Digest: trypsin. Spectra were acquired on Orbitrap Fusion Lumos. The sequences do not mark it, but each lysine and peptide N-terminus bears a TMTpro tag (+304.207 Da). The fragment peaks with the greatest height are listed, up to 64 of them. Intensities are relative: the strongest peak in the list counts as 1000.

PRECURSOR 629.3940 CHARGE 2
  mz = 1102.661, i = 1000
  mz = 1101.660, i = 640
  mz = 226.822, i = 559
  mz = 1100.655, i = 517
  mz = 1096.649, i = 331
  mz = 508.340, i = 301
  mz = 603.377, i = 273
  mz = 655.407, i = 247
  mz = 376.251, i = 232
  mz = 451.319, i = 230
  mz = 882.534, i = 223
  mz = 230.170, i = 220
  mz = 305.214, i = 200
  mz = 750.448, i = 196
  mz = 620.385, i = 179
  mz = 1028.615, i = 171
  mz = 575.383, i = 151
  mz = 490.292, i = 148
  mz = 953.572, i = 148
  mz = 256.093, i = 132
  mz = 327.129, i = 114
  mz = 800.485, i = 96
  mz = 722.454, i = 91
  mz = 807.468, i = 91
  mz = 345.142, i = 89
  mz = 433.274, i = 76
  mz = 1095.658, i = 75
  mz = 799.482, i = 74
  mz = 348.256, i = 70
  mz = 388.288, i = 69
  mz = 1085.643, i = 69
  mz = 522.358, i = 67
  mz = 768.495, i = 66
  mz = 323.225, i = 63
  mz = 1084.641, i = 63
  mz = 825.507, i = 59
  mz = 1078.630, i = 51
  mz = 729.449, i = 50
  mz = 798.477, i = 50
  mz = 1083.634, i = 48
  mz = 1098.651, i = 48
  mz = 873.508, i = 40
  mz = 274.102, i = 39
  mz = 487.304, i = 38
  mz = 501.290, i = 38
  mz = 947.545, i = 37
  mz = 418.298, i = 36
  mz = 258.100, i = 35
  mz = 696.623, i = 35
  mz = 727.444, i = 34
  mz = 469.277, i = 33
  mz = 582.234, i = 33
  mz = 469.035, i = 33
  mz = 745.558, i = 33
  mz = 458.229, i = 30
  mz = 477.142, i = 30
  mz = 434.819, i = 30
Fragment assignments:
  451.319 y1 +K
  508.340 y2 +G
  655.407 y3 +F
  768.495 y4 +L
  825.507 y5 +G
  882.534 y6 +G
  376.251 b1 +A
  433.274 b2 +G
  490.292 b3 +G
  603.377 b4 +L
  750.448 b5 +F
  807.468 b6 +G
  348.256 a1
  575.383 a4
  722.454 a5
  620.385 p-H2O²⁺
  305.214 intact tag
Match: AGGLFGK, secure, 99%
Molecular formula: C46[13C]14H98N10[15N]4O14; Explained intensity: 35%; Bonds covered: 6 of 6; Observed mass: 1256.773 Da